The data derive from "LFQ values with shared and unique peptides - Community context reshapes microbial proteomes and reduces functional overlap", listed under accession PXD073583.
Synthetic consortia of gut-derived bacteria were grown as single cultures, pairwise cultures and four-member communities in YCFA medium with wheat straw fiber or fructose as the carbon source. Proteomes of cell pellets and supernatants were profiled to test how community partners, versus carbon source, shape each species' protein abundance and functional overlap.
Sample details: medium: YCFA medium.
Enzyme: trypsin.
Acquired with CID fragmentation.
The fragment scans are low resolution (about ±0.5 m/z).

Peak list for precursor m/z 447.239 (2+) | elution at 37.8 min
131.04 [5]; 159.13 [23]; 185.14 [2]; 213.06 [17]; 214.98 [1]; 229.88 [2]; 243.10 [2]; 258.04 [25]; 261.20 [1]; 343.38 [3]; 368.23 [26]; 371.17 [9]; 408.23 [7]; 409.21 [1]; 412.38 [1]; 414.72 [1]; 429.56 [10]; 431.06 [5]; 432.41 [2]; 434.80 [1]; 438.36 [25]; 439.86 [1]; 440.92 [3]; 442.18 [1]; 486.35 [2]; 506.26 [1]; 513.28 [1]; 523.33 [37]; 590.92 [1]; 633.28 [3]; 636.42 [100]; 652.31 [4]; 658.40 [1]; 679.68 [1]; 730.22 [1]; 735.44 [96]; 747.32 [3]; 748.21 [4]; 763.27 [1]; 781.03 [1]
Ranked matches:
  SAVIDFNK, probability 0.99
Elemental formula: C40H64N10O13
Calculated monoisotopic mass: 892.4654 Da
Bond coverage: 6 of 7
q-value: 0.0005
Protein match: ABC-type glycerol-3-phosphate transport system, substrate-binding protein (SAMN02745229_00490, A0A1M5T5D0)
Protein's organism: Butyrivibrio fibrisolvens
Observed mass: 892.463 Da
Peak assignments:
a2: 131.04
b2: 159.13
y2-H2O: 243.10
b3: 258.04
a4: 343.38
y6^2: 368.23
b4: 371.17
y3: 408.23
y3 13C: 409.21
precursor-H2O^2: 438.36
b5: 486.35
y4: 523.33
b6: 633.28
y5: 636.42
y6: 735.44
b7: 747.32